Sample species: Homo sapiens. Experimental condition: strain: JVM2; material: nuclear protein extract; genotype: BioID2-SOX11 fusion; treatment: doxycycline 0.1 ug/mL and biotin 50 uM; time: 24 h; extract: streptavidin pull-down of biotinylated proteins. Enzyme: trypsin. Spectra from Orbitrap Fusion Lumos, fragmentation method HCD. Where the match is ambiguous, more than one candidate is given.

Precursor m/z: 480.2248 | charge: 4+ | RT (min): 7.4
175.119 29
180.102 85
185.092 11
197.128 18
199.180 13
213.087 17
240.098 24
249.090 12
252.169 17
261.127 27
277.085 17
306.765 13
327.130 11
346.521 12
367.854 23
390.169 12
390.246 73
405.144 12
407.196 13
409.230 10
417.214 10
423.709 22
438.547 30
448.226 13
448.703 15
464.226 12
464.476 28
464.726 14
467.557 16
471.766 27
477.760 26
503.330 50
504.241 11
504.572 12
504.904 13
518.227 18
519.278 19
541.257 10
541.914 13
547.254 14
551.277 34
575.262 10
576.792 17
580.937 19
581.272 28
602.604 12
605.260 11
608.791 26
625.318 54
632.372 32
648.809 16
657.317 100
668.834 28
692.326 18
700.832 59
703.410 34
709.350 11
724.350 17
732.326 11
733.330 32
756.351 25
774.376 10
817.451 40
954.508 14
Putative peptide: IM(+15.99)EQSPDM(+15.99)HNAEISKR [very strong, 99%]
Modifications: oxidation on M2 and oxidation on M8
Chemical formula: C77H128N24O29S2
Calculated monoisotopic mass: 1916.8720 Da
Mass error: -1.0 ppm
Matched intensity: 65%
Bonds covered: 13 of 15
Neutral mass: 1916.870 Da
Stretches of unproven order: I1-M2, S14-K15
Fragment matches:
657.317  y11++
390.246  y3+
700.832  y12++
625.318  y11-CH4SO++
503.330  y4+
817.451  y7+
551.277  y9++
703.410  y6+
632.372  y5+
438.547  y11+++
175.119  y1+
668.834  y12-CH4SO++
261.127  b2+
608.791  y10++
477.760  y8++
756.351  y13-NH3++
367.854  y9+++
519.278  y9-CH4SO++
692.326  y12-NH3++
197.128  b2-CH4SO+
518.227  b4+
252.169  y4++
576.792  y10-CH4SO++
213.087  int(PD)
277.085  int(M(+15.99)E)
467.557  y12+++
648.809  y11-NH3++
954.508  y8+
405.144  int(M(+15.99)EQ)
390.169  b3+
464.226  p-CH4SO++++
249.090  int(M(+15.99)E-CO)
605.260  b5+
185.092  int(SP)
541.257  b5-CH4SO+
409.230  y7++